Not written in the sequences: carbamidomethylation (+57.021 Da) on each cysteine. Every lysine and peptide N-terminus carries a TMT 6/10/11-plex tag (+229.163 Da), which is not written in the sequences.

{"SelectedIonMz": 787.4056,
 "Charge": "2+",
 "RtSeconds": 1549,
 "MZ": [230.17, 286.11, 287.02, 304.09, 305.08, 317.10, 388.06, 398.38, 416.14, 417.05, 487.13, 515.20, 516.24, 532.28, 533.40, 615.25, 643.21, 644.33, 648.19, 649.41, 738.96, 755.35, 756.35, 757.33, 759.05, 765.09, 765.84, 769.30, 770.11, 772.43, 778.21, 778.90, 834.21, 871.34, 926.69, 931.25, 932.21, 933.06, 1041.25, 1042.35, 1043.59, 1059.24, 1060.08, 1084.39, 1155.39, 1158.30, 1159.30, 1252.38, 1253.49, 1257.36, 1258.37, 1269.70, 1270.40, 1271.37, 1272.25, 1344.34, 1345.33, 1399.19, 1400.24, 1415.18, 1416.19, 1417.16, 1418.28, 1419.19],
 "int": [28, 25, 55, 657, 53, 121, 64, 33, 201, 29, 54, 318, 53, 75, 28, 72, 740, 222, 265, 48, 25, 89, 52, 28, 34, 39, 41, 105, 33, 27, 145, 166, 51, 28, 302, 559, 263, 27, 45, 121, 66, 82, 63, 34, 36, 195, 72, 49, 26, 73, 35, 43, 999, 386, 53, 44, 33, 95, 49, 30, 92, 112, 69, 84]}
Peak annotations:
  304.09 y2 +ER
  648.19 y6
  834.21 y8 +GE
  931.25 y9 +P
  1059.24 y10 +Q
  1158.30 y11 +V
  1257.36 y12 +V
  317.10 b1 +S
  416.14 b2 +V
  515.20 b3 +V
  643.21 b4 +Q
  1084.39 b9
  1155.39 b10 +A
  1270.40 b11 +D
  286.11 y2-H2O
  287.02 y2-NH3
  759.05 y7-H2O
  1041.25 y10-H2O
  1042.35 y10-NH3
  1252.38 b11-H2O
  388.06 a2
  487.13 a3
  615.25 a4
  769.30 a6
  778.21 p-H2O++
  417.05 b2 isotope
  516.24 b3 isotope
  644.33 b4 isotope
  932.21 y9 isotope
  1060.08 y10 isotope
  1159.30 y11 isotope
  1258.37 y12 isotope
  1271.37 b11 isotope
Proposed peptide: SVVQPGEGTADER (confidence 99%)
Modified residues: only the fixed ones
Theoretical neutral mass: 1572.7947 Da
Precursor mass error: +1.3 ppm
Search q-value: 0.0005
Species: Mus musculus
Precursor neutral mass: 1572.797 Da

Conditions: Species listed for the study: Homo sapiens and Mus musculus. Urea lysis, reduction/alkylation, methanol-chloroform precipitation, LysC/trypsin digestion, TMT10-plex labelling, basic-pH reversed-phase fractionation (12 fractions), nanoLC C18 with SPS-MS3 on an Orbitrap Fusion. The proteins underwent trypsin digestion. Peptide fragmentation: CID. Fragment m/z values are accurate only to about 0.5.